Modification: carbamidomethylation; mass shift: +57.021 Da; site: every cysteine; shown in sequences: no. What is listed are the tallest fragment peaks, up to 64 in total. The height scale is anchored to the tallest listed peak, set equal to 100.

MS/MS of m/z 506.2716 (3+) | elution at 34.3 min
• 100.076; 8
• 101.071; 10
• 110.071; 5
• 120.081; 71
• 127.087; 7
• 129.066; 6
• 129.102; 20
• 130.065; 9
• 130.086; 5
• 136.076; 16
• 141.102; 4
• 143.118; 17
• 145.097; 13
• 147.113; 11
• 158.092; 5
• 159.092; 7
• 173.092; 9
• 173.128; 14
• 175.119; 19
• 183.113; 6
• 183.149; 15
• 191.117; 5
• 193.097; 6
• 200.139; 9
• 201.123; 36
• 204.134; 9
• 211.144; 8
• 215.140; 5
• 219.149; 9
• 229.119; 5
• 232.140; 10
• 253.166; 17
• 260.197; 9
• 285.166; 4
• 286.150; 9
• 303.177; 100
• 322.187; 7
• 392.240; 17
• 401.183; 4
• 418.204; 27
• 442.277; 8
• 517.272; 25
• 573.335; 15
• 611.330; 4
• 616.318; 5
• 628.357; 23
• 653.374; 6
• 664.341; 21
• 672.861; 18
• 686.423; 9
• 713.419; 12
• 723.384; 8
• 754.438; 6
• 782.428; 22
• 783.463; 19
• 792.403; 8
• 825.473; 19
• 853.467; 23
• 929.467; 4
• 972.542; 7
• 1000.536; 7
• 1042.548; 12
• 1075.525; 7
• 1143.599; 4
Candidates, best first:
1. ATIRPWGAFVDQR, almost certain
PTMs: none
Molecular formula: C69H105N21O18
Error: -1.1 ppm
Cleavages seen: 11 of 12
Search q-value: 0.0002
Source protein: PRA1 family protein (RABAC1, F7AD44)
Protein positions: 98-110
Peaks accounted for: Q immonium 101.071 | F immonium 120.081 | int(GA) 129.066 | a2 145.097 | y1-NH3 158.092 | W immonium 159.092 | b2 173.092 | y1 175.119 | int(TI) 215.140 | y2-H2O 285.166 | y2-NH3 286.150 | y2 303.177 | y3 418.204 | b4 442.277 | y4 517.272 | y10²⁺ 616.318 | y5 664.341 | y11²⁺ 672.861 | y12²⁺ 723.384 | a7 754.438 | b7 782.428 | y7 792.403 | a8 825.473 | b8 853.467 | a9 972.542 | b9 1000.536 | y9 1075.525

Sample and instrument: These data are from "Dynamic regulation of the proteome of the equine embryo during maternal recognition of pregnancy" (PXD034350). The sample comes from Equus caballus. Conditions of this sample: material: embryo (conceptus). Protease for the digest: trypsin. How were the spectra acquired? On Q Exactive HF, using HCD.